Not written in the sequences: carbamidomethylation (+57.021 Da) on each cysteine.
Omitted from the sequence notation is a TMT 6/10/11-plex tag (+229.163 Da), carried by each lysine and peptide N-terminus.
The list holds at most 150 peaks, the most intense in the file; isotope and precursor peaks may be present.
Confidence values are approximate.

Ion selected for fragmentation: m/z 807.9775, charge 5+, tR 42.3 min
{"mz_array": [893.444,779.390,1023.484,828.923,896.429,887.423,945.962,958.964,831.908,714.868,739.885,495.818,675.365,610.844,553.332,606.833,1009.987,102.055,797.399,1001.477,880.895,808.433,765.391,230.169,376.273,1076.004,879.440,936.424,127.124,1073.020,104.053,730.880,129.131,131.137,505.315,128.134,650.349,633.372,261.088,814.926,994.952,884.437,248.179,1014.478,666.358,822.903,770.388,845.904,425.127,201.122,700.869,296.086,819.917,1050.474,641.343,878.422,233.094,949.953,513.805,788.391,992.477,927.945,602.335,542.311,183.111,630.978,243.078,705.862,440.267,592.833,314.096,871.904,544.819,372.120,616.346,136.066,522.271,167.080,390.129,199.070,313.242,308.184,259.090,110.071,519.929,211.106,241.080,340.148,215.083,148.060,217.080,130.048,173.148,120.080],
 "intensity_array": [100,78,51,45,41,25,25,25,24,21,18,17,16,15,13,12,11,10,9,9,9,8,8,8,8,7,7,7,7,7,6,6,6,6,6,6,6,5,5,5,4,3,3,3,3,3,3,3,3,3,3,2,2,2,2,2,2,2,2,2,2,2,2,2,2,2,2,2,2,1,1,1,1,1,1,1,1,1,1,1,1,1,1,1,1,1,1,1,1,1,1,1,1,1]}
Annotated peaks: y1 +K at 376.27, y2 +E at 505.32, y3 +Q at 633.37, y4++ +K at 495.82, y5++ +D at 553.33, y6++ +D at 610.84, y7++ +E at 675.37, y8++ +E at 739.89, y9++ +D at 797.40, y10++ +S(ph) at 880.90, y12++ +VE at 994.95, b2 +YE at 522.27, b3++ +K at 440.27, b4++ +F at 513.81, b5++ +G at 542.31, b6++ +E at 606.83, b7++ +S at 650.35, b8++ +E at 714.87, b9++ +E at 779.39, b10++ +V at 828.92, b11++ +E at 893.44, b12++ +M at 958.96, b13++ +E at 1023.48, b14++ +V at 1073.02, y3-NH3 at 616.35, y3-H2O++ at 308.18, y5-NH3++ at 544.82, y6-NH3++ at 602.34, y7-H2O++ at 666.36, y8-H2O++ at 730.88, y9-H2O++ at 788.39, y10-H3PO4++ at 831.91, y11-H3PO4++ at 896.43, y12-H3PO4++ at 945.96, y13-H2O++ at 1050.47, y14-H3PO4++ at 1076.00, b7-H2O++ at 641.34, b8-H2O++ at 705.86, b9-H2O++ at 770.39, b10-H2O++ at 819.92, b11-H2O++ at 884.44, b12-H2O++ at 949.95, b13-H2O++ at 1014.48, int(ES-H2O) at 199.07, int(ES) at 217.08, int(EM-CO) at 233.09, int(EE-H2O) at 241.08, int(EM-H2O) at 243.08, int(EE) at 259.09, int(EM) at 261.09, int(EME-H2O) at 372.12, int(EME) at 390.13, imm. E at 102.06, imm. M at 104.05, imm. F at 120.08, cleaved tag at 230.17, tag reporter at 127.12, tag reporter at 128.13, tag reporter at 129.13, tag reporter at 131.14
Peptide: YEKFGESEEVEMEVES(ph)DEEDDKQEK at M+2 (confidence 0.99)
Modifications: phosphorylation on S16; Molecular formula: C158[13C]16H270N33[15N]4O67PS; Explained intensity: 84%; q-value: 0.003; Observed mass: 4034.851 Da (M+2 peak); Residues whose order the peaks leave open: Y1-E2

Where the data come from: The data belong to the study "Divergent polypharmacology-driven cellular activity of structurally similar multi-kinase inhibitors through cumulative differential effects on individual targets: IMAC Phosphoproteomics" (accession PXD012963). The sample under study is from Homo sapiens. The study compares two structurally related multi-kinase inhibitors, foretinib and cabozantinib, in lung cancer cells to explain their different anticancer activity. This dataset holds IMAC phosphoproteomics of H1155 cells treated with either drug or DMSO in duplicate, with all six samples combined in one TMT 6-plex pool and split into fractions. The sample: strain: NCI-H1155; material: cells; health: lung cancer cell line; dose: 1 µM; time: 3 h; extract: IMAC phosphopeptide enrichment; tmt channels: DMSO vehicle, foretinib, cabozantinib (duplicates each). The protease here was trypsin. Instrument for these spectra: Q Exactive.